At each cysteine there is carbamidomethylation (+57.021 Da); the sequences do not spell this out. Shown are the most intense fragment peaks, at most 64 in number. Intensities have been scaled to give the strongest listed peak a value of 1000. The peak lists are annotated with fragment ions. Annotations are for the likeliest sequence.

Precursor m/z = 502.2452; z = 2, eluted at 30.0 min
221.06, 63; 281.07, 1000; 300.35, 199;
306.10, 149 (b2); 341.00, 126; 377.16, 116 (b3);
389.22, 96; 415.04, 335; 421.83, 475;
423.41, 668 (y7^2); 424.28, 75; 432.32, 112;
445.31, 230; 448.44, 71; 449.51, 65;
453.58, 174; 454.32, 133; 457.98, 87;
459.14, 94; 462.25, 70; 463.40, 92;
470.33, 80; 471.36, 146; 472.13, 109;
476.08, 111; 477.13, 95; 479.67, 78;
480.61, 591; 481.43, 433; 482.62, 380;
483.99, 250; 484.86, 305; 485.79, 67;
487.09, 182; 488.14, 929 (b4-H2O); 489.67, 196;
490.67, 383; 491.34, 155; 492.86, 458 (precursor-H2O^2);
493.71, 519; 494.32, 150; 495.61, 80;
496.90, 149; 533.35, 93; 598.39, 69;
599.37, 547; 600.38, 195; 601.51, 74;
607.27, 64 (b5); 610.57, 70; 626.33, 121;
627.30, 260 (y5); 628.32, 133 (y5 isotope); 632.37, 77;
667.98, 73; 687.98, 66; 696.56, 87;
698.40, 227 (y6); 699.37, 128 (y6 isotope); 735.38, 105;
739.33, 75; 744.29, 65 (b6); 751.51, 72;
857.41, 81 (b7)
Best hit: (+43.01)-DFAETHIK (prob. 30%)
Measured neutral mass: 1002.476 Da

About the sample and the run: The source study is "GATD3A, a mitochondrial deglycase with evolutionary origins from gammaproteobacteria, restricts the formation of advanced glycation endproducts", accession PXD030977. Material from Mus musculus was analysed. The sample: strain: C57BL/6J; material: heart left ventricle mitochondria; genotype: Gatd3a FLAG knock-in (homozygous); extract: anti-FLAG co-immunoprecipitation of GATD3A. Digestion: trypsin. Acquisition details: instrument Orbitrap Fusion Lumos, fragmentation CID. Low-resolution MS/MS; allow 0.5 m/z on fragment masses.